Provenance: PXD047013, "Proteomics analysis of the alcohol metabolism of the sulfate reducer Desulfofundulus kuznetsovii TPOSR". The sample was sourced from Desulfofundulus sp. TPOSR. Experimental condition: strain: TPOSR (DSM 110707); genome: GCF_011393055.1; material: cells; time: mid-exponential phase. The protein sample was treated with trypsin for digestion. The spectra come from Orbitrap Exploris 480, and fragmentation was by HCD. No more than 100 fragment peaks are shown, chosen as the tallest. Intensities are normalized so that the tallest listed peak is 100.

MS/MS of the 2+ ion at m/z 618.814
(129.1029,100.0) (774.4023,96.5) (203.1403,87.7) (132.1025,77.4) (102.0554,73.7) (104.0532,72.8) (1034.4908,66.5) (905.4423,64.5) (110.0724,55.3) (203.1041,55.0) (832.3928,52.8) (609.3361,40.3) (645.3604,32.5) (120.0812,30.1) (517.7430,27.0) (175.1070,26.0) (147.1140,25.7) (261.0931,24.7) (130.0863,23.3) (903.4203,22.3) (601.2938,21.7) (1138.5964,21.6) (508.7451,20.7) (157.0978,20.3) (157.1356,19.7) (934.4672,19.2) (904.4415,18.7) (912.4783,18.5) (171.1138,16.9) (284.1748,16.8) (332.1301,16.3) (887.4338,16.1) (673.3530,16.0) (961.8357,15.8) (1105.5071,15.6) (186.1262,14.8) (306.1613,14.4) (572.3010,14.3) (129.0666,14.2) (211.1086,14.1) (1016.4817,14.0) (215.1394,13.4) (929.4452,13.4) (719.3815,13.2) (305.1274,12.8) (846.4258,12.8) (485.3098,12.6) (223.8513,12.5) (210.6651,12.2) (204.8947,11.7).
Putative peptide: TTGKTGVEMEAL
Reliability: 0.99
Lower-ranked matches: none found
Modifications: none
Molecular formula: C51H89N13O20S
Calculated monoisotopic mass: 1235.6068 Da
Share of listed intensity explained: 59%
Specificity: one end was not made by the enzyme
Order not shown by the fragments: G3-V7
Fragment annotation: 129.1029 GV-CO internal; 774.4023 b8; 203.1403 y2; 132.1025 y1; 102.0554 immonium E; 104.0532 immonium M; 1034.4908 b10; 905.4423 b9; 203.1041 b2; 645.3604 b7; 517.7430 b10++; 175.1070 a2; 261.0931 EM internal; 508.7451 b10-H2O++; 157.0978 GV internal; 332.1301 MEA internal; 887.4338 b9-H2O; 186.1262 GK internal; 1016.4817 b10-H2O